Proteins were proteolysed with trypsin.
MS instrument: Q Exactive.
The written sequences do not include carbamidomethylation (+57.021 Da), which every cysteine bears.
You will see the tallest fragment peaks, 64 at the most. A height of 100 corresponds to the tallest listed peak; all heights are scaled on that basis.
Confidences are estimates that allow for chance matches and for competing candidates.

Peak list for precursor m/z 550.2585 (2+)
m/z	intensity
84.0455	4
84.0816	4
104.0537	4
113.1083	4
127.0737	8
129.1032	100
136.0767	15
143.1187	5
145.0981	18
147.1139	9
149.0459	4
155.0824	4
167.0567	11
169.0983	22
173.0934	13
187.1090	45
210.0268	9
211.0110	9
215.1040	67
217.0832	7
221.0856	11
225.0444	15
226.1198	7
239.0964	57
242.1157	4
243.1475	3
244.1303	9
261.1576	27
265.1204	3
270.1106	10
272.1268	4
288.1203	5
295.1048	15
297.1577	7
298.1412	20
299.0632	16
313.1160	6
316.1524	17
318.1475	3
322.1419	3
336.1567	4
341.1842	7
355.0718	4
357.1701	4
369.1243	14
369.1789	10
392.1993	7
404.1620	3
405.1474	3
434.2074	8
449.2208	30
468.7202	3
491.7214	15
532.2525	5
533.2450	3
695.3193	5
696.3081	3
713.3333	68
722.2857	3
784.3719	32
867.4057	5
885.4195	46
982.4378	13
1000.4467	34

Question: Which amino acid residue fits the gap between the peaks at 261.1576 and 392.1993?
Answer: Measured gap 131.0417 versus residue mass 131.0405: a match to methionine (M).

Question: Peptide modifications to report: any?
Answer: None to report.

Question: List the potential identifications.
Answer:
1. VDTAYTGMNK [near certain]

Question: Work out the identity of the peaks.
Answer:
| m/z | ion |
|---|---|
| 147.1139 | y1 |
| 261.1576 | y2 |
| 392.1993 | y3 |
| 449.2208 | y4 |
| 713.3333 | y6 |
| 357.1701 | y6²⁺ |
| 784.3719 | y7 |
| 885.4195 | y8 |
| 1000.4467 | y9 |
| 215.1040 | b2 |
| 316.1524 | b3 |
| 129.1032 | y1-H2O |
| 243.1475 | y2-H2O |
| 244.1303 | y2-NH3 |
| 533.2450 | y5-NH3 |
| 695.3193 | y6-H2O |
| 696.3081 | y6-NH3 |
| 867.4057 | y8-H2O |
| 434.2074 | y8-H2O²⁺ |
| 982.4378 | y9-H2O |
| 491.7214 | y9-H2O²⁺ |
| 298.1412 | b3-H2O |
| 369.1789 | b4-H2O |
| 187.1090 | a2 |
| 145.0981 | int TA-CO |
| 155.0824 | int TA-H2O |
| 173.0934 | int TA |
| 217.0832 | int DT |
| 265.1204 | int YT |
| 270.1106 | int DTA-H2O |
| 288.1203 | int DTA |
| 318.1475 | int TAY-H2O |
| 322.1419 | int YTG |
| 336.1567 | int TAY |
| 404.1620 | int TGMN |
| 84.0816 | imm. K-NH3 |
| 104.0537 | imm. M |
| 136.0767 | imm. Y |

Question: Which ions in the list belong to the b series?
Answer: b2 and b3.

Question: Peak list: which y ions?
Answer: y1, y2, y3, y4, y6, y7, y8 and y9.